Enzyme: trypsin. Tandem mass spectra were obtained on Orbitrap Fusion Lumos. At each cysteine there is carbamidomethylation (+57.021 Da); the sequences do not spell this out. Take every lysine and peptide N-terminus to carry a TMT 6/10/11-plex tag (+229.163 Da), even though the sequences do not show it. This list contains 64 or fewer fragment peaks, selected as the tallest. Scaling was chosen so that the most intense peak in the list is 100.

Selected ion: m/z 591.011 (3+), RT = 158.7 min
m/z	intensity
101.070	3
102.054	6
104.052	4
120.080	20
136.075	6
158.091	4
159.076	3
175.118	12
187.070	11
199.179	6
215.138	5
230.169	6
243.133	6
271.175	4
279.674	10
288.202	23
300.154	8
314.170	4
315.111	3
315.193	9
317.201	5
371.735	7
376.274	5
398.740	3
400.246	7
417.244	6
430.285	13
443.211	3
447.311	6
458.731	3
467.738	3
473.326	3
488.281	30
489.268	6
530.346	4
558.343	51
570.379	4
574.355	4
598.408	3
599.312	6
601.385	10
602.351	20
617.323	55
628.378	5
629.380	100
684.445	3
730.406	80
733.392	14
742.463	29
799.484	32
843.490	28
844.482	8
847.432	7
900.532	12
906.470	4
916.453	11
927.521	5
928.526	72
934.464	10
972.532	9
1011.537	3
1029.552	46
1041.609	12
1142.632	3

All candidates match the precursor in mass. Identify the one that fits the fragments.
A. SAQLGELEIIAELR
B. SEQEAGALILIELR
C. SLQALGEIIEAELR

The peptide is SLQALGEIIEAELR (C). Number of matched b and y ions: 10 for A, 4 for B and 18 for C.

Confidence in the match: 99%
Marked peaks:
ion	m/z
y1	175.118
y2	288.202
y3	417.244
y4	488.281
y5	617.323
y6	730.406
y7	843.490
y8	972.532
y9	1029.552
y10	1142.632
b1	317.201
b2	430.285
b3	558.343
b4	629.380
b5	742.463
b6	799.484
b7	928.526
b8	1041.609
y1-NH3	158.091
y2-NH3	271.175
y5-H2O	599.312
y9-H2O	1011.537
a3	530.346
a4	601.385
a7	900.532
int GE-CO	159.076
int GE	187.070
int EI-CO	215.138
int EI	243.133
int LGE	300.154
int IEA	314.170
int IEAE	443.211
immonium Q	101.070
immonium E	102.054
whole tag	230.169